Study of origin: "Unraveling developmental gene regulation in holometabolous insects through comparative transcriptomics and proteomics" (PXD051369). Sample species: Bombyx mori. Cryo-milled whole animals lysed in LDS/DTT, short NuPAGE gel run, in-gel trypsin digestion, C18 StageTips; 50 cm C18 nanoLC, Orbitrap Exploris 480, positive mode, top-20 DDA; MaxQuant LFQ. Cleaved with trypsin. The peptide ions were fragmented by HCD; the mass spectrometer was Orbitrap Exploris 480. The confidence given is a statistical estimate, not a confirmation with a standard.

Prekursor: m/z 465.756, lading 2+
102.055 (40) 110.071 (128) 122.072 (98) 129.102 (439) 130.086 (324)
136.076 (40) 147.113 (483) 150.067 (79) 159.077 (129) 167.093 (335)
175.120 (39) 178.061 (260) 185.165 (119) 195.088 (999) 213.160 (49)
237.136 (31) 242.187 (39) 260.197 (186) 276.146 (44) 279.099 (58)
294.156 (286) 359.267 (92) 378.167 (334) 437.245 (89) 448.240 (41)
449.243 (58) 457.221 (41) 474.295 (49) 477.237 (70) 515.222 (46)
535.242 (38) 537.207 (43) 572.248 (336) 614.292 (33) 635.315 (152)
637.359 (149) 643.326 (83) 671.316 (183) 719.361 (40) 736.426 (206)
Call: GHVYDVLK (prob. 99%)
Modified residues: none
Elemental formula: C43H67N11O12
Bond coverage: 7 of 7
Organism: Bombyx mori
Fragment ions:
110.071 → imm(H)
129.102 → y1-H2O
130.086 → y1-NH3
136.076 → imm(Y)
147.113 → y1
167.093 → a2
185.165 → int. VL-CO
195.088 → b2
213.160 → int. VL
237.136 → int. HV
242.187 → y2-H2O
260.197 → y2
276.146 → b3-H2O
279.099 → int. YD
294.156 → b3
359.267 → y3
378.167 → int. VYD
437.245 → y7²⁺
457.221 → b4
474.295 → y4
477.237 → int. VYDV
572.248 → b5
637.359 → y5
643.326 → a6
671.316 → b6
736.426 → y6